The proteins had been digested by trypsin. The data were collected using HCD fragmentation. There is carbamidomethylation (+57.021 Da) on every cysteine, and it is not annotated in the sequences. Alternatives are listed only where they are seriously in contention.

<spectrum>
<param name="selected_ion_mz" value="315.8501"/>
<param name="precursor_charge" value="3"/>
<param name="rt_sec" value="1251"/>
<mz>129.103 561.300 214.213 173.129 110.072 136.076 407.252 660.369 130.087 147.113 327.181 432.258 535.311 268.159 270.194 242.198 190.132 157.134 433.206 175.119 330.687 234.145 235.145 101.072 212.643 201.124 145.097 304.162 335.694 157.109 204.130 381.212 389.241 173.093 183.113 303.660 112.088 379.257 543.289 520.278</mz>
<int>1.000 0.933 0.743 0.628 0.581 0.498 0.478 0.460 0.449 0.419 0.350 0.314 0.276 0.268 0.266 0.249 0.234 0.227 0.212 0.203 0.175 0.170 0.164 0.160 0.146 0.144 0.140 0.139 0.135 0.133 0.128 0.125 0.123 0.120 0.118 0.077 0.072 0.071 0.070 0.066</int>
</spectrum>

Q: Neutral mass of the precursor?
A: Multiplying (m/z − 1.00728) by 3 gives a neutral mass of 944.528 Da.

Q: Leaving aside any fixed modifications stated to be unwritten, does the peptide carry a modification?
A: None.

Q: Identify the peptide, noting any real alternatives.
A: {"LATVEERK": "99%"}

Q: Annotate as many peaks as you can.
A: 147.113 (y1+ +K); 432.258 (y3+ +ER); 561.300 (y4+ +E); 660.369 (y5+ +V); 330.687 (y5++); 381.212 (y6++ +T); 129.103 (y1-H2O+); 130.087 (y1-NH3+); 543.289 (y4-H2O+); 157.134 (a2+); 112.088 (imm R-NH3)

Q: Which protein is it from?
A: SWI/SNF-related matrix-associated actin-dependent regulator of chromatin subfamily B member 1-A (smarcb1a, Q5U379, Danio rerio), residues 51 to 58 (not unique: other genes encoding it, 1).